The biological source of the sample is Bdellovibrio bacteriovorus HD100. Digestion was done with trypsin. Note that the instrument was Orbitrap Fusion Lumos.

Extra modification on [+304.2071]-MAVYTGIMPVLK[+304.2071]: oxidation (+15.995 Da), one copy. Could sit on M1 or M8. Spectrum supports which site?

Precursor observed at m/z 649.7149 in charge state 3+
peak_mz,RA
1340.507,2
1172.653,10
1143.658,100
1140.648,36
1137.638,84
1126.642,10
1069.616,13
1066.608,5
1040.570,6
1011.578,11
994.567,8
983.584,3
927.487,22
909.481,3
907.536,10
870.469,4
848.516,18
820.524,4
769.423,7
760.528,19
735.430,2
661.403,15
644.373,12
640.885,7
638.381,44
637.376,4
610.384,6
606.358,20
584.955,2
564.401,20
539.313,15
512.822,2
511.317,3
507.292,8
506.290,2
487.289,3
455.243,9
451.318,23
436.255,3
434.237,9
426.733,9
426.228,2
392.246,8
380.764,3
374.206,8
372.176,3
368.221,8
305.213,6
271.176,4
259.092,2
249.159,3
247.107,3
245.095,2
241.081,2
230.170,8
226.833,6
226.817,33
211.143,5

The modification is on M8: [+304.2071]-MAVYTGIM[+15.9949]PVLK[+304.2071]. With the modification on M8 there is a fit to b2 at 507.292, b3 at 606.358 and b6 at 927.487; with it on M1 there is not.

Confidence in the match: 99%
Fragment assignments: 305.213 tag ion | 380.764 y4^2 | 436.255 b1 | 451.318 y1 | 507.292 b2 | 564.401 y2 | 606.358 b3 | 760.528 y4 | 769.423 b4 | 870.469 b5 | 909.481 b6-18 | 927.487 b6 | 1040.570 b7
Apparently also in the isolation window: [+304.2071]-SFVPLYIR, 2+, precursor 649.89. Ions: 539.313 b2 | 638.381 b3 | 661.403 y5 | 735.430 b4 | 848.516 b5 | 907.536 y7 | 1011.578 b6